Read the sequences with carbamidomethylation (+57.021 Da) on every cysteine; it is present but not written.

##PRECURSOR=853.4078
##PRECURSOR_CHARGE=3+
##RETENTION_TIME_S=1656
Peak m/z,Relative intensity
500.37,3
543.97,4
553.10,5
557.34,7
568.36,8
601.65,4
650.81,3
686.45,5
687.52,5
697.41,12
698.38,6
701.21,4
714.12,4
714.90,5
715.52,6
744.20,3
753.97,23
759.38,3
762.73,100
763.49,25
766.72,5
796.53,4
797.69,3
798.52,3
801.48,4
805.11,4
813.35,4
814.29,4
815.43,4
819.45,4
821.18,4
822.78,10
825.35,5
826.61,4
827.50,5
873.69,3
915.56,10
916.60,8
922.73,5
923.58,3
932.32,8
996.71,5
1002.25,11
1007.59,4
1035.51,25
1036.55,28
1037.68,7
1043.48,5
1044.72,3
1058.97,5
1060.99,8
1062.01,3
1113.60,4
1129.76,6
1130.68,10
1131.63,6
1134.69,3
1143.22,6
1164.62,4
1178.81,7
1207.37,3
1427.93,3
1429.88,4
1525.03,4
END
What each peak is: 500.37 y6, 568.36 b5, 686.45 y8, 697.41 b6, 698.38 b6 isotope, 714.12 y15++, 714.90 b13++, 762.73 y16++, 796.53 y9-H2O, 822.78 b15++, 825.35 b7, 915.56 y10, 1035.51 b9, 1043.48 y11, 1060.99 y21++, 1130.68 y12, 1131.63 y12 isotope
Ranked matches: {"(fo)-SEGHEEKPLPPAQSQTQEGGPAAGK": 0.80}
Precursor neutral mass: 2557.202 Da

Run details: The study covers Mus musculus and Rattus norvegicus. Proteins were cut into peptides with trypsin. Expect fragment mass errors of up to 0.5 m/z.